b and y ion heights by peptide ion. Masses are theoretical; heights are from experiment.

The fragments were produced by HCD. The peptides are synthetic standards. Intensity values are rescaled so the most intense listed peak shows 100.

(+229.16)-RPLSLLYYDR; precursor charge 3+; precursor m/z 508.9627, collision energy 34
<175.119, 92> (y1)
<193.639, 8> (b1^2+)
<290.146, 3> (y2)
<298.708, 4> (b3^2+)
<308.640, 5> (y4^2+)
<342.224, 16> (b4^2+)
<386.271, 7> (b1)
<398.766, 21> (b5^2+)
<453.209, 27> (y3)
<455.308, 37> (b6^2+)
<536.839, 48> (b7^2+)
<616.273, 55> (y4)
<618.371, 15> (b8^2+)
<675.885, 100> (b9^2+)
<683.440, 4> (b4)
<729.357, 35> (y5)
<796.524, 5> (b5)
<842.441, 11> (y6)
<909.608, 8> (b6)
<929.473, 9> (y7)
<1072.672, 4> (b7)
<1139.609, 5> (y9)

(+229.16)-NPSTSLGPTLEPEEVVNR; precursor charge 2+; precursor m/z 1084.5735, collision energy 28
<175.119, 1> (y1)
<289.162, 1> (y2)
<344.213, 4> (b1)
<388.230, 1> (y3)
<441.266, 1> (b2)
<487.299, 1> (y4)
<528.298, 1> (b3)
<616.341, 1> (y5)
<629.346, 1> (b4)
<716.378, 1> (b5)
<829.462, 2> (b6)
<842.437, 2> (y7)
<886.483, 1> (b7)
<912.971, 1> (y17^2+)
<971.479, 1> (y8)
<983.536, 1> (b8)
<1084.563, 100> (y9)
<1197.668, 1> (b10)
<1282.664, 1> (y11)
<1326.710, 1> (b11)
<1339.685, 1> (y12)
<1452.769, 1> (y13)
<1539.801, 1> (y14)
<1552.806, 1> (b13)
<1640.849, 1> (y15)
<1681.848, 1> (b14)
<1824.934, 1> (y17)

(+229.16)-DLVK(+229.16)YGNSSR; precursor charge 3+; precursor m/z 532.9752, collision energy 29
<175.119, 100> (y1)
<345.197, 100> (b1)
<457.807, 100> (b4^2+)
<626.864, 100> (y9^2+)
<711.903, 100> (b9^2+)

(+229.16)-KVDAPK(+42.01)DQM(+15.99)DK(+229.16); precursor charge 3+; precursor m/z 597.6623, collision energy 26
<319.673, 3> (y3^2+)
<322.202, 3> (b4^2+)
<370.729, 2> (b5^2+)
<376.276, 20> (y1)
<383.702, 8> (y4^2+)
<441.215, 10> (y5^2+)
<455.782, 13> (b6^2+)
<457.334, 5> (b2)
<491.303, 27> (y2)
<513.295, 6> (b7^2+)
<572.361, 34> (b3)
<574.795, 100> (y7^2+)
<577.324, 49> (b8^2+)
<610.313, 8> (y8^2+)
<638.338, 24> (y3)
<643.398, 93> (b4)
<650.842, 7> (b9^2+)
<708.356, 2> (b10^2+)
<766.397, 12> (y4)
<881.424, 25> (y5)
<910.556, 10> (b6)
<1025.583, 6> (b7)
<1051.529, 3> (y6)
<1148.582, 3> (y7)

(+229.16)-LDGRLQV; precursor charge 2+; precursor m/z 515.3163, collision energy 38
<118.086, 9> (y1)
<246.145, 10> (y2)
<336.206, 61> (b4^2+)
<343.254, 29> (b1)
<359.229, 3> (y3)
<392.748, 12> (b5^2+)
<456.777, 24> (b6^2+)
<458.281, 94> (b2)
<572.352, 100> (y5)
<671.404, 2> (b4)
<687.378, 18> (y6)
<784.488, 5> (b5)

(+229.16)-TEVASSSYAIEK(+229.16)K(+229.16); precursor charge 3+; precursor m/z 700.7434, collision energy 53
<331.218, 46> (b1)
<367.270, 1> (y2^2+)
<376.276, 26> (y1)
<460.260, 100> (b2)
<559.329, 37> (b3)
<630.366, 21> (b4)
<717.398, 10> (b5)
<733.534, 2> (y2)
<804.430, 6> (b6)
<862.576, 2> (y3)
<891.462, 5> (b7)
<1054.525, 1> (b8)
<1125.562, 1> (b9)

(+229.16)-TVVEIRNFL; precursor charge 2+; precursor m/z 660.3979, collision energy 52
<132.102, 4> (y1)
<279.170, 8> (y2)
<331.218, 87> (b1)
<430.286, 100> (b2)
<464.295, 2> (b6^2+)
<529.355, 58> (b3)
<549.314, 18> (y4)
<658.397, 51> (b4)
<662.398, 10> (y5)
<771.481, 5> (b5)
<791.441, 1> (y6)

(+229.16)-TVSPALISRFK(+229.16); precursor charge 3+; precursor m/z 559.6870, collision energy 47
<331.218, 65> (b1)
<340.226, 2> (y3^2+)
<376.276, 53> (y1)
<383.742, 3> (y4^2+)
<430.286, 48> (b2)
<440.284, 3> (y5^2+)
<496.826, 4> (y6^2+)
<517.318, 100> (b3)
<523.344, 56> (y2)
<577.858, 3> (b9^2+)
<580.871, 23> (y8^2+)
<614.371, 6> (b4)
<624.387, 16> (y9^2+)
<673.922, 8> (y10^2+)
<679.445, 2> (y3)
<685.408, 96> (b5)
<766.477, 7> (y4)
<798.492, 29> (b6)
<879.561, 7> (y5)
<911.576, 4> (b7)
<992.645, 4> (y6)
<1063.682, 5> (y7)
<1160.735, 21> (y8)
<1247.767, 10> (y9)

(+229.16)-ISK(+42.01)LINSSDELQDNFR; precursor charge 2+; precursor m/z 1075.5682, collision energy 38
<175.119, 30> (y1)
<322.187, 11> (y2)
<343.254, 58> (b1)
<430.286, 31> (b2)
<436.230, 100> (y3)
<551.257, 9> (y4)
<600.392, 70> (b3)
<679.316, 5> (y5)
<713.476, 53> (b4)
<792.400, 15> (y6)
<826.560, 23> (b5)
<921.442, 32> (y7)
<940.603, 11> (b6)
<1027.635, 3> (b7)
<1036.469, 4> (y8)
<1114.667, 1> (b8)
<1123.501, 4> (y9)
<1210.533, 7> (y10)
<1229.694, 7> (b9)
<1324.576, 13> (y11)
<1358.736, 6> (b10)
<1437.661, 10> (y12)
<1471.821, 2> (b11)
<1550.745, 5> (y13)
<1720.850, 1> (y14)
<1807.882, 3> (y15)

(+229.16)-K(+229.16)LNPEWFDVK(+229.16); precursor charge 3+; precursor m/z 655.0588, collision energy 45
<294.218, 39> (b1^2+)
<350.760, 27> (b2^2+)
<376.276, 63> (y1)
<407.781, 100> (b3^2+)
<456.308, 17> (b4^2+)
<475.344, 83> (y2)
<520.829, 44> (b5^2+)
<587.428, 40> (b1)
<590.371, 38> (y3)
<613.869, 5> (b6^2+)
<687.403, 1> (b7^2+)
<700.512, 11> (b2)
<737.440, 31> (y4)
<744.916, 5> (b8^2+)
<814.555, 36> (b3)
<911.608, 2> (b4)
<923.519, 14> (y5)
<1040.651, 10> (b5)
<1052.561, 3> (y6)
<1149.614, 7> (y7)
<1488.825, 1> (b8)

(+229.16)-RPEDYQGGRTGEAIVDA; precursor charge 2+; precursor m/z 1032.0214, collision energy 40
<205.082, 12> (y2)
<386.271, 95> (b1)
<612.367, 26> (b3)
<644.833, 10> (b9^2+)
<727.394, 100> (b4)
<788.389, 32> (b12^2+)
<823.908, 10> (b13^2+)
<880.450, 8> (b14^2+)
<890.457, 9> (b5)
<929.984, 9> (b15^2+)
<987.498, 41> (b16^2+)
<988.506, 8> (y10)
<1045.527, 8> (y11)
<1132.558, 13> (b8)
<1336.649, 34> (y13)
<1677.771, 11> (y16)

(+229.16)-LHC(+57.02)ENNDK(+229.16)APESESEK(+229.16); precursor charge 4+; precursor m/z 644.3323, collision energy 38
<240.660, 11> (b2^2+)
<296.679, 4> (y3^2+)
<320.676, 32> (b3^2+)
<343.254, 36> (b1)
<376.276, 74> (y1)
<385.197, 40> (b4^2+)
<442.218, 37> (b5^2+)
<480.313, 80> (b2)
<490.591, 68> (b8^3+)
<499.240, 18> (b6^2+)
<505.318, 46> (y2)
<514.270, 50> (b9^3+)
<517.764, 17> (y7^2+)
<546.621, 2> (b10^3+)
<553.282, 3> (y8^2+)
<556.753, 29> (b7^2+)
<589.635, 7> (b11^3+)
<592.350, 100> (y3)
<618.645, 1> (b12^3+)
<640.344, 10> (b3)
<661.660, 1> (b13^3+)
<721.393, 27> (y4)
<731.911, 28> (y9^2+)
<735.382, 34> (b8^2+)
<769.386, 9> (b4)
<770.901, 49> (b9^2+)
<789.425, 14> (y10^2+)
<808.425, 48> (y5)
<846.446, 10> (y11^2+)
<883.429, 6> (b5)
<883.948, 7> (b11^2+)
<903.468, 10> (y12^2+)
<927.464, 3> (b12^2+)
<937.468, 13> (y6)
<967.989, 2> (y13^2+)
<991.986, 1> (b13^2+)
<1034.520, 28> (y7)
<1105.557, 5> (y8)
<1112.499, 7> (b7)

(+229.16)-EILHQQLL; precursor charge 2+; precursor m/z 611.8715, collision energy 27
<132.102, 3> (y1)
<245.186, 3> (y2)
<359.213, 2> (b1)
<361.724, 5> (b4^2+)
<373.245, 4> (y3)
<425.753, 29> (b5^2+)
<472.297, 4> (b2)
<489.782, 100> (b6^2+)
<501.303, 3> (y4)
<546.324, 80> (b7^2+)
<585.381, 14> (b3)
<638.362, 4> (y5)
<722.440, 20> (b4)
<850.498, 10> (b5)
<978.557, 1> (b6)